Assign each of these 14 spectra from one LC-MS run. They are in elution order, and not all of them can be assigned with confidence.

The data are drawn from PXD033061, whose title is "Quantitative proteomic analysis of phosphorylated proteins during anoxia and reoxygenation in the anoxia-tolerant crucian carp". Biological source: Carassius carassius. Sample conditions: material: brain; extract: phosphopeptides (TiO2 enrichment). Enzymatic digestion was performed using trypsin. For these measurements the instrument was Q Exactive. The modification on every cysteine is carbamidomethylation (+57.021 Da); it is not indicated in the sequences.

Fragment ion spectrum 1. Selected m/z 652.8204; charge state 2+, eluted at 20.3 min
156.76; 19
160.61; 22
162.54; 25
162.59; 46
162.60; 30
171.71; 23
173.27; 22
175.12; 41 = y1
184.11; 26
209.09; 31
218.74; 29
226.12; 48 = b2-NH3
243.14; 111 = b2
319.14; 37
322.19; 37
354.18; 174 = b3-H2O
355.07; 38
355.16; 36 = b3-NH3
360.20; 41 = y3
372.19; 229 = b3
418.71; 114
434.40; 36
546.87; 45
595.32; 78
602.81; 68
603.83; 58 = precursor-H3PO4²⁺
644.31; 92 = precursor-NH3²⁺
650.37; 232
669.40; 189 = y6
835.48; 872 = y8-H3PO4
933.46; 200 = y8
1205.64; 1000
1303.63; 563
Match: NKEPS(ph)PVIGQR
How sure: very strong
Error: -1.8 ppm
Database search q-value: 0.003

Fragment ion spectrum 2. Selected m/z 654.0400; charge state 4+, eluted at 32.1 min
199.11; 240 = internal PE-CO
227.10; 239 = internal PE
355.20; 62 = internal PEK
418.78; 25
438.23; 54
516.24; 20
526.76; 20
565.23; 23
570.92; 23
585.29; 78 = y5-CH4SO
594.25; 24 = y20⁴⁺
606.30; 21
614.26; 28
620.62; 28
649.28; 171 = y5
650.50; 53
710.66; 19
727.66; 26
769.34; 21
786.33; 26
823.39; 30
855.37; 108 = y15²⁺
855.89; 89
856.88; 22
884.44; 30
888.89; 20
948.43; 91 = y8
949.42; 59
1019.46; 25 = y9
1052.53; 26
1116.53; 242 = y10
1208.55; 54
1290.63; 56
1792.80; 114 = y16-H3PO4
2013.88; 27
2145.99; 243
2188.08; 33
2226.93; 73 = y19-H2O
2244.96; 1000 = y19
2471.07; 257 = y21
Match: AAPEPEKT(ph)PETEHPAGELPEM(ox)EK
How sure: strong
Error: -1.7 ppm
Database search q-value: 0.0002

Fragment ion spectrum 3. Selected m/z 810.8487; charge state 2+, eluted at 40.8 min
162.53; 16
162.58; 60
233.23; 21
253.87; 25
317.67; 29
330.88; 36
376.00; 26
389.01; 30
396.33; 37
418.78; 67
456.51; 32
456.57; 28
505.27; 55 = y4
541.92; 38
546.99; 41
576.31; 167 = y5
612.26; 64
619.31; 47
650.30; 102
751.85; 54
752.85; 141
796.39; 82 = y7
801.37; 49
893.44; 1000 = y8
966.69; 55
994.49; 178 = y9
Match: LGSS(ph)SDTPGYATTQR
How sure: very weak
Alternative assignments: LGSSS(ph)DTPGYATTQR (very weak); LGS(ph)SSDTPGYATTQR (very weak)

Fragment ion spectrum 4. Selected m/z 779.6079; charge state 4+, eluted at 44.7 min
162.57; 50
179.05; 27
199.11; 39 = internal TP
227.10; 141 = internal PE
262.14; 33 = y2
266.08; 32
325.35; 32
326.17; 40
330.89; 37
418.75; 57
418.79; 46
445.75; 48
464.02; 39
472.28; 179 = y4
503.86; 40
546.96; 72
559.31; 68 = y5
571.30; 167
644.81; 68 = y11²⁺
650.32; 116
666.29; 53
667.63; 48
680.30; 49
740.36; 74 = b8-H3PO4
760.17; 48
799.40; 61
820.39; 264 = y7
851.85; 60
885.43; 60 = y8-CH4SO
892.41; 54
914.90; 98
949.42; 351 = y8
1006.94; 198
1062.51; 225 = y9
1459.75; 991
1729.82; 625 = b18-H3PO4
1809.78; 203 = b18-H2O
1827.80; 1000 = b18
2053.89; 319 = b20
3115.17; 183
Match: KTPEGSAS(ph)PVQGQHGATNPELENM(ox)SPLDK
How sure: weak
Alternative assignments: KT(ph)PEGSASPVQGQHGATNPELENM(ox)SPLDK (very weak); KTPEGS(ph)ASPVQGQHGATNPELENM(ox)SPLDK (very weak)

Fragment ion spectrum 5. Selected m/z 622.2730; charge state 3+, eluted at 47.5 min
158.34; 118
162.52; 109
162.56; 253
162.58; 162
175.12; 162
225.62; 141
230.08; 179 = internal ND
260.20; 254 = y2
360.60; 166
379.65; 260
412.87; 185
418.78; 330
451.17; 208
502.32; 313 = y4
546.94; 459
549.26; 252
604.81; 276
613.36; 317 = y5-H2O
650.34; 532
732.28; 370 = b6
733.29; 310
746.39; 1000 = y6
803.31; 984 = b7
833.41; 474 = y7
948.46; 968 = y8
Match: AMHDYNANDSDELELK
How sure: strong
Error: +1.4 ppm
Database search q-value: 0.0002

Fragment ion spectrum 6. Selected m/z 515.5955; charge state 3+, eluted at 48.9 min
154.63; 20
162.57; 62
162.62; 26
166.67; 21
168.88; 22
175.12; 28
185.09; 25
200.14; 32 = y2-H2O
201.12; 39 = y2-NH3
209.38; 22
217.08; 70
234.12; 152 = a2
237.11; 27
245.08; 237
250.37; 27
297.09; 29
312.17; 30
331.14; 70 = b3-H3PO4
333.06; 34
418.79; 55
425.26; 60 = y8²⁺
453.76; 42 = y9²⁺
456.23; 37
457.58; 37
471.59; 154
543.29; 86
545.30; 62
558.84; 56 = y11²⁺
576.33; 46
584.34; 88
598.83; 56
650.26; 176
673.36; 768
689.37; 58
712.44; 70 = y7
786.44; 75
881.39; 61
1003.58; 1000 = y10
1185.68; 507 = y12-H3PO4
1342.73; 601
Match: NFS(ph)LPGHGARPLAK
How sure: strong
Error: -0.9 ppm
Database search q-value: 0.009

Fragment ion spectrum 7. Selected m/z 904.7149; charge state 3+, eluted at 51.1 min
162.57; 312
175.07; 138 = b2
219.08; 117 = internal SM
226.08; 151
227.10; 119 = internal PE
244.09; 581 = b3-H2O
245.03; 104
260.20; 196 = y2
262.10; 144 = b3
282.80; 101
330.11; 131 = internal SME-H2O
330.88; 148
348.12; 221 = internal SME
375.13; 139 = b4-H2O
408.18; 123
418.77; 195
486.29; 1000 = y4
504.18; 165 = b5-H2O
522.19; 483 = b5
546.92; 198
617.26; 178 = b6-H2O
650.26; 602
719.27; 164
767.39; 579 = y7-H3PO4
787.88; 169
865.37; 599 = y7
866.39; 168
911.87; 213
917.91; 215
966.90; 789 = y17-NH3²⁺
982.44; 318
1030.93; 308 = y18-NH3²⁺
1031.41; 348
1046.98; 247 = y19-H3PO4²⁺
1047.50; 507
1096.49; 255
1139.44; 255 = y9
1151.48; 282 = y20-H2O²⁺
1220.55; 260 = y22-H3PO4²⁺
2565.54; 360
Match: SSSMELQQGSNHTSVNCPDS(ph)PEIK
How sure: strong
Error: +0.9 ppm
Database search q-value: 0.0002

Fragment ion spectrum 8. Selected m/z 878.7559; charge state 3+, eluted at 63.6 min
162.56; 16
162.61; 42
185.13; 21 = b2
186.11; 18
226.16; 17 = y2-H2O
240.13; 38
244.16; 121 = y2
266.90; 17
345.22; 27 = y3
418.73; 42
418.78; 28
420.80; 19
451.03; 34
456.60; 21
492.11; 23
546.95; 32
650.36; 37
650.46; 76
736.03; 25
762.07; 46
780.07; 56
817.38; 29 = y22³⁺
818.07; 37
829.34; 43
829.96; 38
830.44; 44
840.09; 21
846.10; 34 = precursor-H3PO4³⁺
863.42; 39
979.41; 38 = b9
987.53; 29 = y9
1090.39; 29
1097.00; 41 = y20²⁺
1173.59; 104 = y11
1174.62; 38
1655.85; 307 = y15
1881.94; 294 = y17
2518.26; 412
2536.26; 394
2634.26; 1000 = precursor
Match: IAEKGSS(ph)PEPEQKADDIEATITPK
How sure: moderate
Alternative assignments: IAEKGS(ph)SPEPEQKADDIEATITPK (very weak)

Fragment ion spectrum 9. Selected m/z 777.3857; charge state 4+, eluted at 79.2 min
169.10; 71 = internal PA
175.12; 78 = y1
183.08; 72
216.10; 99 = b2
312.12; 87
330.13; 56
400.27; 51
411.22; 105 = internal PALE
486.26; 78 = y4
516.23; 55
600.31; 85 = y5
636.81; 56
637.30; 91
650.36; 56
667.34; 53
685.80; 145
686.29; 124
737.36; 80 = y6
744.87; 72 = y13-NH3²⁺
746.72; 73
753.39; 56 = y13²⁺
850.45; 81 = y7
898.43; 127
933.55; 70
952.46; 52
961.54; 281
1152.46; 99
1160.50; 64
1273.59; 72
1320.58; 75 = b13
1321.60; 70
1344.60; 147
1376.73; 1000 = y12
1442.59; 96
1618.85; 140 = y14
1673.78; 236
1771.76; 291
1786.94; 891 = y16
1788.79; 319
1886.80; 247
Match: TNLASS(ph)PKDTGPAPALEPQTTVIHNPVDR
How sure: weak
Alternative assignments: TNLAS(ph)SPKDTGPAPALEPQTTVIHNPVDR (very weak); TNLASSPKDT(ph)GPAPALEPQTTVIHNPVDR (very weak)

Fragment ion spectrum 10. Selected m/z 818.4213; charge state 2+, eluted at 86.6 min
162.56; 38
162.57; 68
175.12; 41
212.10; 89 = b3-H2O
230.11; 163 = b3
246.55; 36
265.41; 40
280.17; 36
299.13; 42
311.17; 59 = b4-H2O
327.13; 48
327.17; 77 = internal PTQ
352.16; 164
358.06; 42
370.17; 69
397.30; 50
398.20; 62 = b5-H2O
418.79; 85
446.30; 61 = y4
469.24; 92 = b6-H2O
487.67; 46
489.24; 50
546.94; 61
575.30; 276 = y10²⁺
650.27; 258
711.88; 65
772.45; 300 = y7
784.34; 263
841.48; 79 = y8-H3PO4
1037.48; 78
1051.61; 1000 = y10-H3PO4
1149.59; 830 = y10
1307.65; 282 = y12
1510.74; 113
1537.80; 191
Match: AASVSAPIS(ph)PTQSLVK
How sure: strong
Error: -0.0 ppm
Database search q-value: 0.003

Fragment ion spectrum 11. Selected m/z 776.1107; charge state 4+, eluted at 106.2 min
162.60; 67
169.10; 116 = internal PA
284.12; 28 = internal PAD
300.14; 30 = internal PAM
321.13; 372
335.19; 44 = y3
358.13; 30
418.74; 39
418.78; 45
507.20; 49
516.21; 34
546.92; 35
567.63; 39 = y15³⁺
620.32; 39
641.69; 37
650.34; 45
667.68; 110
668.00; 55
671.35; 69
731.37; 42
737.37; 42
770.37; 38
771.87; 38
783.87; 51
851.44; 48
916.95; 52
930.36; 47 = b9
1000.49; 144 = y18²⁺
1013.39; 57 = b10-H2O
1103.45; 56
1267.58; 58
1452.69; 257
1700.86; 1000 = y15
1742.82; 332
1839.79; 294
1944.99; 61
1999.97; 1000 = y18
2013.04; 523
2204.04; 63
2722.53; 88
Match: S(ph)PPSPTPADTAPAMPEDNRPSTWALVTSK
How sure: very weak
Alternative assignments: SPPS(ph)PTPADTAPAMPEDNRPSTWALVTSK (very weak); SPPSPT(ph)PADTAPAMPEDNRPSTWALVTSK (very weak)

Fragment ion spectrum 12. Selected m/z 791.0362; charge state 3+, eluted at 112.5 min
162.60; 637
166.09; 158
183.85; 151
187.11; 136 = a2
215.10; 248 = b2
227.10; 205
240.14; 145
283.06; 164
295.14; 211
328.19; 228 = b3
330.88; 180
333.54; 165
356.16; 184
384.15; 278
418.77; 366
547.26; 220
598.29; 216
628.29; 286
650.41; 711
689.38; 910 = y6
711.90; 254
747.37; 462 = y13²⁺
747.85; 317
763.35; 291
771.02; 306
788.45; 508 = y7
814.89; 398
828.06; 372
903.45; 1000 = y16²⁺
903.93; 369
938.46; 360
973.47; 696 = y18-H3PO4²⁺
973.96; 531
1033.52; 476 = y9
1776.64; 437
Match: VDLAS(ph)PQSPESFNMVDEIGKK
How sure: moderate
Alternative assignments: VDLASPQS(ph)PESFNMVDEIGKK (very weak)

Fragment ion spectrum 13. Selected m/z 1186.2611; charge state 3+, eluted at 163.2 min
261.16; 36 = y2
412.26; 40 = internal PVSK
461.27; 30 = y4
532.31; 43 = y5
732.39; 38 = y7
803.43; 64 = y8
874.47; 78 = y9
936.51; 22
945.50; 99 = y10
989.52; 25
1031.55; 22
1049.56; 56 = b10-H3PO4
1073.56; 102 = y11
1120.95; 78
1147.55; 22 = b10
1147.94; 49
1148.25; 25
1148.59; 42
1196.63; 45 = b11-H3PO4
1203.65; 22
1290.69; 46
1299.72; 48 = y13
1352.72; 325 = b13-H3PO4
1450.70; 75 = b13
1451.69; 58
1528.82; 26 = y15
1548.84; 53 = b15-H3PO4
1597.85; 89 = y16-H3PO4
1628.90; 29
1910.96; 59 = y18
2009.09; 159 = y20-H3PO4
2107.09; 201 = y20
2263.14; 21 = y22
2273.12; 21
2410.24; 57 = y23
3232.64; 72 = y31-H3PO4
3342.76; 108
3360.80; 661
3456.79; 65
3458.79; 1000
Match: ILS(ph)DVTHSTIFGVPVSKS(ph)TQLLQAAAAEASLNK
How sure: very weak
Alternative assignments: ILSDVTHS(ph)TIFGVPVSKS(ph)TQLLQAAAAEASLNK (very weak); ILSDVT(ph)HSTIFGVPVSKS(ph)TQLLQAAAAEASLNK (very weak); ILS(ph)DVTHSTIFGVPVS(ph)KSTQLLQAAAAEASLNK (very weak)

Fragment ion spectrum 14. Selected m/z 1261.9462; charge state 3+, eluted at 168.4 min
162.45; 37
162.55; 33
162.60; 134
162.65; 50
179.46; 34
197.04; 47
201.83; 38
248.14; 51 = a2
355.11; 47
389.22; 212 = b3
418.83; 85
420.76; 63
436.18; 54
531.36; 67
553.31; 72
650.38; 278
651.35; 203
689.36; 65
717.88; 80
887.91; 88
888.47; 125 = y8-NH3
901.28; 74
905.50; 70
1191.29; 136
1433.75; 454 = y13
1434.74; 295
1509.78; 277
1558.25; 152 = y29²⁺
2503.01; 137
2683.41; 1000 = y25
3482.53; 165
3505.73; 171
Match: QFLIS(ph)PPAS(ph)PPVGWAQSLDAKPGINFDLLCAVSK
How sure: weak
Alternative assignments: QFLIS(ph)PPASPPVGWAQS(ph)LDAKPGINFDLLCAVSK (very weak)